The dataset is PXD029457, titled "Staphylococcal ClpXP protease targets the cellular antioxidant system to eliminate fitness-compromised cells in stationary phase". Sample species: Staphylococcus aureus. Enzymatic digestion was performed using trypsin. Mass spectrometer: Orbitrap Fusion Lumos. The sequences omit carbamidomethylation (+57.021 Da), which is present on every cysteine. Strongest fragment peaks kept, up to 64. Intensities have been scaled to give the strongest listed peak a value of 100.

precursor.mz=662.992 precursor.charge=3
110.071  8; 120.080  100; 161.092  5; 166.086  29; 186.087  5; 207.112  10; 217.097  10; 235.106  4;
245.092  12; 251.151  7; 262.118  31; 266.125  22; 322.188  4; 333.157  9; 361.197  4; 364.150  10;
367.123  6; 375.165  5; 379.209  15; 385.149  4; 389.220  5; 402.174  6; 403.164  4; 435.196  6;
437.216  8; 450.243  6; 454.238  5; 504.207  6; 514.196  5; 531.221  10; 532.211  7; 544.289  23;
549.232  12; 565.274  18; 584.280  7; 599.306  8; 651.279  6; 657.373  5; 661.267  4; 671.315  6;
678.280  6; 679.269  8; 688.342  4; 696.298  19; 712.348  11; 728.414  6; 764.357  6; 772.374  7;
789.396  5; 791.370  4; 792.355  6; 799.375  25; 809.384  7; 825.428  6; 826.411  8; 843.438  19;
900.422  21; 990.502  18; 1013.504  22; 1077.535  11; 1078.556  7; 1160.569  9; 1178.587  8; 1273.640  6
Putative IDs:
1. FNASEFLTSFDALHQLF	99%
Mods: none; Molecular formula: C94H131N21O27; Share of listed intensity explained: 69%; Backbone bonds with an ion: 12 of 16; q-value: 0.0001; Cleavage: one end was not made by the enzyme
Peak annotations:
110.071 immonium H
120.080 immonium F
166.086 y1
186.087 internal-NA
207.112 internal-SF-CO
217.097 internal-SF-H2O
235.106 internal-SF
245.092 b2-NH3
251.151 internal-LH
262.118 b2
266.125 internal-HQ
322.188 internal-ALH
333.157 b3
364.150 internal-SEF
379.209 internal-LHQ
389.220 y3-H2O
402.174 b4-H2O
403.164 b4-NH3
437.216 internal-DALH
450.243 internal-ALHQ
531.221 b5-H2O
544.289 y4
549.232 b5
657.373 y5
679.269 b6-NH3
696.298 b6
728.414 y6
791.370 b7-H2O
792.355 b7-NH3
809.384 b7
825.428 y7-H2O
826.411 y7-NH3
843.438 y7
990.502 y8
1077.535 y9
1160.569 y10-H2O
1178.587 y10